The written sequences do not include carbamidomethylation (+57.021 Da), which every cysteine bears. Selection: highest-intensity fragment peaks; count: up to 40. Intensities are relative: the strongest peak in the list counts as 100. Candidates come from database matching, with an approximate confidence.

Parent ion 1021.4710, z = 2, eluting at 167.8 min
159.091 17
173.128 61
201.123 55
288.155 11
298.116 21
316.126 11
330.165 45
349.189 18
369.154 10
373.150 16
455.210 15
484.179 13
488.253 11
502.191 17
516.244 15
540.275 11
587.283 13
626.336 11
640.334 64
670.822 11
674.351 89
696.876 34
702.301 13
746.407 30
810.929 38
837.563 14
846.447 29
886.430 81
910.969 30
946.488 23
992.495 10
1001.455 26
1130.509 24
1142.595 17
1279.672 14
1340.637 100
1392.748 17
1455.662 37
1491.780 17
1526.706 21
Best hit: TVEWADPIEDPDPEVMAK
Confidence: 99%
Mods: none
Molecular formula: C90H136N20O32S
Theoretical neutral mass: 2040.9350 Da
Precursor mass error: -3.7 ppm
Share of listed intensity explained: 64%
Species: Homo sapiens
Neutral mass: 2040.927 Da
Order taken from the database: T1-V2, P7-I8, P11-D12, P13-V15, M16-K18
Marked peaks: 349.189: y3, 674.351: y6, 886.430: y8, 1001.455: y9, 1130.509: y10, 1340.637: y12, 670.822: y12++, 1455.662: y13, 1526.706: y14, 201.123: b2, 330.165: b3, 516.244: b4, 587.283: b5, 702.301: b6, 173.128: a2, 298.116: internal EW-H2O, 316.126: internal EW, 373.150: internal WAD, 455.210: internal DPIE, 502.191: internal EWAD, 159.091: imm(W)

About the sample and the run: This sample is of Homo sapiens origin. Sample conditions: strain: K562; treatment: none (nuclear proteome); extract: nuclear extract, FASP digest; method: label-free, UPS2 spike-in. The fragmentation method was HCD.